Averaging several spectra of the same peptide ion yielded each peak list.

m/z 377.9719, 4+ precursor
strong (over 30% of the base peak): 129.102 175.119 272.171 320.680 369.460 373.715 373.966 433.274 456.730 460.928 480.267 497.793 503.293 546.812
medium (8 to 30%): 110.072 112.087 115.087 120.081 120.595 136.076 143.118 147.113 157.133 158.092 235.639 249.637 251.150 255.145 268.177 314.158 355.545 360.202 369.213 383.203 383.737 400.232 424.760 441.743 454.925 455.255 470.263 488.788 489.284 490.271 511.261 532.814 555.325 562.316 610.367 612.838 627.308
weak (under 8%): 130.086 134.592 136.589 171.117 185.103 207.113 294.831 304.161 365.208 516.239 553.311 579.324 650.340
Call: KRTEEVRPLQPR
Conf.: 0.99
Source protein: Uncharacterized protein YncE (yncE, P76116)
Residues whose order the peaks leave open: P8-L9
Annotation:
mz,ion
373.715,precursor-NH3 4+
272.171,y2
373.966,precursor-NH3 4+ M+1
460.928,y11 3+
433.274,y7 2+
175.119,y1
546.812,b9-NH3 2+
497.793,y8 2+
555.325,b9 2+
441.743,b7-NH3 2+
610.367,y5
268.177,b2-NH3
612.838,y10 2+
112.087,imm. R-NH3
383.737,y6 2+
562.316,y9 2+
255.145,y2-NH3
489.284,y8-NH3 2+
249.637,b4-NH3 2+
383.203,y3-NH3
424.760,y7-NH3 2+
400.232,y3
627.308,b5-NH3
488.788,y8-H2O 2+
158.092,y1-NH3
490.271,b8-NH3 2+
314.158,b5-NH3 2+
134.592,b2-NH3 2+
136.589,y2 2+
553.311,y9-H2O 2+
516.239,internal RTEE

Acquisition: The sample material stems from Escherichia coli. Fragmentation = HCD.